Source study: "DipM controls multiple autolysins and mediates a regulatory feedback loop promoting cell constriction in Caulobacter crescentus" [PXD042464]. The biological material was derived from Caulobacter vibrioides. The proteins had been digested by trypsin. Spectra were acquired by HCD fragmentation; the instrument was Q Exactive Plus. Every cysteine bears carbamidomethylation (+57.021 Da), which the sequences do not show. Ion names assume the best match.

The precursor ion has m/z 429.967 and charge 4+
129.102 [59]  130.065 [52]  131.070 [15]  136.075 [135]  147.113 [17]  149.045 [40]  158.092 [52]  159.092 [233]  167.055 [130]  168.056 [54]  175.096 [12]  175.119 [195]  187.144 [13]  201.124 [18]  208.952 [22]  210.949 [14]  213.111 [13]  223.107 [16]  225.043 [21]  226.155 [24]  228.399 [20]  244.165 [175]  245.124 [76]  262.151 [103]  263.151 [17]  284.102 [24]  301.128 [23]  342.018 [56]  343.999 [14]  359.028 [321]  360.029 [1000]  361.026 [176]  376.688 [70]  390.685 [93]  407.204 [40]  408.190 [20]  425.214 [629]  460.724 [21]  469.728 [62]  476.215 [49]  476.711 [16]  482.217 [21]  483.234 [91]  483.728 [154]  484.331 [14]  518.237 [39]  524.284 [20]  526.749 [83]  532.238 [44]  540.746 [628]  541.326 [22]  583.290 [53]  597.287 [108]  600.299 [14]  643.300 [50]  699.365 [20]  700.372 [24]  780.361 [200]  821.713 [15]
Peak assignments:
- 175.119: y1 +R
- 262.151: y2 +S
- 425.214: y3 +Y
- 213.111: y3^2
- 524.284: y4 +V
- 643.300: b5
- 780.361: b6 +H
- 390.685: b6^2
- 483.728: b7^2 +W
- 540.746: b8^2 +N
- 597.287: b9^2 +L
- 158.092: y1-17
- 245.124: y2-17
- 407.204: y3-18
- 408.190: y3-17
- 532.238: b8-17^2
- 201.124: a2
- 301.128: int WN
- 136.075: immonium Y
- 159.092: immonium W
Peptide: DLREEHWNLVYSR (99%)
Molecular formula: C76H113N23O23; Calculated monoisotopic mass: 1715.8380 Da; Explained intensity: 49%; Bond coverage: 8 of 12; Protein match: Acylamino-acid-releasing enzyme (CCNA_03839, A0A0H3CEH6); Location: 645-657; Neutral mass: 1715.839 Da